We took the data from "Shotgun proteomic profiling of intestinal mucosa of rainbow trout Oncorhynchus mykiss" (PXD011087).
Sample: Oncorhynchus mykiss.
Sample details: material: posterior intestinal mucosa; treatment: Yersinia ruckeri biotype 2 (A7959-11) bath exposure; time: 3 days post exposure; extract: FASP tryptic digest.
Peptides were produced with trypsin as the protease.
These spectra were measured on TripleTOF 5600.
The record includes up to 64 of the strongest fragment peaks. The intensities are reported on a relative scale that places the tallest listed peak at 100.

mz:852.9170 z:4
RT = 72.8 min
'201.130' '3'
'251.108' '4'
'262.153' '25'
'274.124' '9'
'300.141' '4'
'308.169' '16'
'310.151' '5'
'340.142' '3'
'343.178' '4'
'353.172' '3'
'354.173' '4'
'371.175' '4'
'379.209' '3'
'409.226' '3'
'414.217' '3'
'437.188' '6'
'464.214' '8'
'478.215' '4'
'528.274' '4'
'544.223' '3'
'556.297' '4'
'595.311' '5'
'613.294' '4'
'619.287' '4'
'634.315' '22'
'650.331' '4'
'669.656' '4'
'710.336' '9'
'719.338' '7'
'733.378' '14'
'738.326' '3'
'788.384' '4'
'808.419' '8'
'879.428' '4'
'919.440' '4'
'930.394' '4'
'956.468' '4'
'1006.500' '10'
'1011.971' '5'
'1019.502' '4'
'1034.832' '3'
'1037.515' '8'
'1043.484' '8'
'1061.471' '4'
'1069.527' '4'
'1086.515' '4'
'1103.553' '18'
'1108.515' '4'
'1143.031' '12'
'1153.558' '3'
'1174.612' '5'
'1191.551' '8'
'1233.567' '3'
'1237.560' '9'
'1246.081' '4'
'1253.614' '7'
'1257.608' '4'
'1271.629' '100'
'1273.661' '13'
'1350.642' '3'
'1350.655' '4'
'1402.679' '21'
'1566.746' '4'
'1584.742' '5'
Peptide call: GHLASFHTQEELSFITAHMPAPSWVGLSDSR [0.99]
Modified residues: none | Error: +0.9 ppm | Matched intensity: 63% | Cleavages seen: 15 of 30 | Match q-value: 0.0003 | Protein's organism: Oncorhynchus mykiss | Measured neutral mass: 3407.639 Da | Order not fixed by the main ion series: G1-L3, S5-E10, I15-H18, P20-A21, S23-W24, G26-L27, S28-D29, S30-R31
Fragment assignments:
m/z 262.153: y2
m/z 308.169: b3
m/z 310.151: internal-TAH
m/z 340.142: internal-AHM
m/z 343.178: internal-WVG
m/z 379.209: b4
m/z 464.214: y4
m/z 619.287: b11²⁺
m/z 634.315: y6
m/z 669.656: b18³⁺
m/z 710.336: b13-H2O²⁺
m/z 719.338: b13²⁺
m/z 733.378: y7
m/z 1006.500: y9
m/z 1069.527: b19²⁺
m/z 1086.515: y10-NH3
m/z 1103.553: y10
m/z 1108.515: b10
m/z 1153.558: b21²⁺
m/z 1237.560: b11
m/z 1253.614: y12-H2O
m/z 1271.629: y12
m/z 1350.642: b12
m/z 1402.679: y13
m/z 1566.746: b14-H2O
m/z 1584.742: b14